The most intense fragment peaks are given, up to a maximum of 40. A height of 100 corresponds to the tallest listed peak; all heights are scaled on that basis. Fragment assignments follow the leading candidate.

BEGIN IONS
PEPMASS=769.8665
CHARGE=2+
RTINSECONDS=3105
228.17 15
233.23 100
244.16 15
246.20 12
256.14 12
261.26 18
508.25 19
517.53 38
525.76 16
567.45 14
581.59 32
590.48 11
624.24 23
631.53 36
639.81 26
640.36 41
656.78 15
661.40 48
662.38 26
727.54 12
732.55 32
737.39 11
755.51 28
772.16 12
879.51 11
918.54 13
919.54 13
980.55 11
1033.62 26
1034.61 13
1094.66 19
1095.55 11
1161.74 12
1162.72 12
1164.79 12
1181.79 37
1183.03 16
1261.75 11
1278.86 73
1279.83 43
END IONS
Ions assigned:
246.20 y2
661.40 y5
732.55 y6
879.51 y7
980.55 y8
1094.66 y9
1181.79 y10
1278.86 y11
639.81 y11^2
261.26 b2
228.17 y2-H2O
1261.75 y11-NH3
1161.74 b10-NH3
233.23 a2
662.38 y5 13C
1095.55 y9 13C
1279.83 y11 13C
Sequence: FIPSNTFAHYDQV
How sure: almost certain, 99%
Lower-ranked matches: none
Modifications: none
Elemental formula: C72H99N17O21
Calculated mass: 1537.7201 Da
Explained intensity: 54%
Cleavages seen: 8 of 12

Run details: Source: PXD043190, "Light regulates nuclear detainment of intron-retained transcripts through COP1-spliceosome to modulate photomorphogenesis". Biological source: Arabidopsis thaliana. The study asks how light and the E3 ligase COP1 control intron retention and nuclear detainment of intron-retained transcripts through the spliceosome during Arabidopsis seedling photomorphogenesis. For this proteomics part, tagged dominant cop1-6 suppressor proteins (DCS1–DCS6) were immunoprecipitated from overexpression lines, and co-purified proteins were identified to define the DCS interactomes and their links to the spliceosome. Recorded for this sample: genotype: DCS4 overexpression (Flag tag); treatment: immunoprecipitation bait DCS4 (Flag tag). Enzyme used for proteolysis: trypsin. Setup: Orbitrap Fusion, HCD. The fragment scans are low resolution (about ±0.5 m/z).